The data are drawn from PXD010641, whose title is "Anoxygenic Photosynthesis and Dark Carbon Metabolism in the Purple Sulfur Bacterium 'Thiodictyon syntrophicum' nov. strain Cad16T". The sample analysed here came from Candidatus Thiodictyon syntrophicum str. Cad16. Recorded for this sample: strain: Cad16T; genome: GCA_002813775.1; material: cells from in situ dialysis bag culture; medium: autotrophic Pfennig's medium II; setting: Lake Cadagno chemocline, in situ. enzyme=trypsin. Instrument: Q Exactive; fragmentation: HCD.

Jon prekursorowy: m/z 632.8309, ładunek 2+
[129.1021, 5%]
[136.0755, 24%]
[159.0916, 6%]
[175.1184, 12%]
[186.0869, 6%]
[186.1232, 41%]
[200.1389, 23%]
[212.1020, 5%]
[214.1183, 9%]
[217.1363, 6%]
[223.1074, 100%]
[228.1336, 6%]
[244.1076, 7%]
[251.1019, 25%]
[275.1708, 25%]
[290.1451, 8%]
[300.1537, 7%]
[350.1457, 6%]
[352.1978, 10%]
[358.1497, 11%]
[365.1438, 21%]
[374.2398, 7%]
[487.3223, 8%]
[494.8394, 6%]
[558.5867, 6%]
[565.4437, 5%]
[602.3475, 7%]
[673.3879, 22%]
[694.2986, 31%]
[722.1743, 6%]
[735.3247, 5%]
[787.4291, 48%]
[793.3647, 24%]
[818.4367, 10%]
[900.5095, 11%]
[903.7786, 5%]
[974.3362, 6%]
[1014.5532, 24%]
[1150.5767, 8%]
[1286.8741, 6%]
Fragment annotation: 275.1708 (y3); 374.2398 (y4); 487.3223 (y5); 602.3475 (y6); 673.3879 (y7); 787.4291 (y8); 900.5095 (y9); 1014.5532 (y10); 251.1019 (b2); 365.1438 (b3); 129.1021 (y1-H2O); 186.1232 (y2-H2O); 223.1074 (a2); 186.0869 (int NA); 200.1389 (int NI-CO); 228.1336 (int NI); 300.1537 (int ADL); 136.0755 (immonium Y)
Candidate sequences:
1. SYNINADLVAGK (confidence 0.99)
Mods: none; Theoretical neutral mass: 1263.6459 Da; Intensity explained: 67%; Source protein: Acetylglutamate kinase (argB, A0A2K8UBY0); Taxon: Candidatus Thiodictyon